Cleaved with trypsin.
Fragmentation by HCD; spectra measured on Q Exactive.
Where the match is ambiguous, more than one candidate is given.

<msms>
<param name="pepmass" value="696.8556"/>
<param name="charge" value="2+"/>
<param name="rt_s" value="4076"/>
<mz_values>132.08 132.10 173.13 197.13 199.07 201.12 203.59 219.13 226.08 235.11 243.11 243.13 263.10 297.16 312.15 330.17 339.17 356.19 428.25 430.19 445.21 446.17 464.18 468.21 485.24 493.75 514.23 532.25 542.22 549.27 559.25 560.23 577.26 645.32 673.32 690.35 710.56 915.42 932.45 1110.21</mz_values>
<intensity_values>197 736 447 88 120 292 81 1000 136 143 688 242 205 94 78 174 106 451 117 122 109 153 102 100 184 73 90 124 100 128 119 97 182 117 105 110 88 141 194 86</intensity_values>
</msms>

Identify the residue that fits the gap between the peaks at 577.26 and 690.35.
Spacing 113.09 -> leucine or isoleucine (L/I), residue mass 113.08.

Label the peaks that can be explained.
132.10	y1 +L
219.13	y2 +S
263.10	b2 +FD
464.18	b4 +NS
577.26	b5 +L
690.35	b6 +I
932.45	b8 +NQ
201.12	y2-18
330.17	y3-18
446.17	b4-18
559.25	b5-18
560.23	b5-17
673.32	b6-17
915.42	b8-17
235.11	a2
549.27	a5
243.11	internal-NQ
243.13	internal-IE
356.19	internal-INQ
428.25	internal-NSLI
430.19	internal-DNSL
485.24	internal-NQIE

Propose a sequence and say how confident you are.
1) FDNSLINQIESL 0.99

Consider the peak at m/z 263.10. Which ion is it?
Assignment for m/z 263.10: b2, i.e. the first 2 residues (FD), charge 1+.